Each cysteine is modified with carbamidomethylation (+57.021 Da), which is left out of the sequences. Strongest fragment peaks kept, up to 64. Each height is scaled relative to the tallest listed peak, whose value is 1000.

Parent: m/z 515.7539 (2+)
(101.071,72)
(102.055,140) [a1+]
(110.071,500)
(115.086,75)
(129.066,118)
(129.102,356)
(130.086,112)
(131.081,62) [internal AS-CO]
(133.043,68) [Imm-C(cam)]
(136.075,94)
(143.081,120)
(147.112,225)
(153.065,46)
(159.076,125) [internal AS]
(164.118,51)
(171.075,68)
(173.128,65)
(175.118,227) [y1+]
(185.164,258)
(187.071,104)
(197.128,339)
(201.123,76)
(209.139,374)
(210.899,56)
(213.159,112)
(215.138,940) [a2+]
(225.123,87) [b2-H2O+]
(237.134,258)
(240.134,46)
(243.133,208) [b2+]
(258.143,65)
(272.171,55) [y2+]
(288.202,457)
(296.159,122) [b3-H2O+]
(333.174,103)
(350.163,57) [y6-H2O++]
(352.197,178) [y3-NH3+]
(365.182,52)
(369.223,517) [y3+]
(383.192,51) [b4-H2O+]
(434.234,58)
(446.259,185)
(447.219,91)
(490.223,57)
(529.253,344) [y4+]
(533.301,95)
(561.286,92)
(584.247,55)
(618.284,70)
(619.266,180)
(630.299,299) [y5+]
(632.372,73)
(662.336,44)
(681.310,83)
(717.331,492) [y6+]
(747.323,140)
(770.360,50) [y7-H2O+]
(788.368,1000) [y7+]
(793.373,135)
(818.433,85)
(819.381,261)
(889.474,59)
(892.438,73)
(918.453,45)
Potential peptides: {"EIASTCPPR": "99%"}
Molecular formula: C42H71N13O15S
Calculated mass: 1029.4913 Da
Precursor error: +1.9 ppm
Measured neutral mass: 1029.493 Da

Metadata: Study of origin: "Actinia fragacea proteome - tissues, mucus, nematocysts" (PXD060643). Organism: Actinia fragacea. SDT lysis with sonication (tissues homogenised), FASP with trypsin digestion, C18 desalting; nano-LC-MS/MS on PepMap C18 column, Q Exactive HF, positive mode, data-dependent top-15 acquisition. Conditions of this sample: extract: SDT buffer protein extract, trypsin digest. Cleaved with trypsin. These spectra were measured on Q Exactive HF.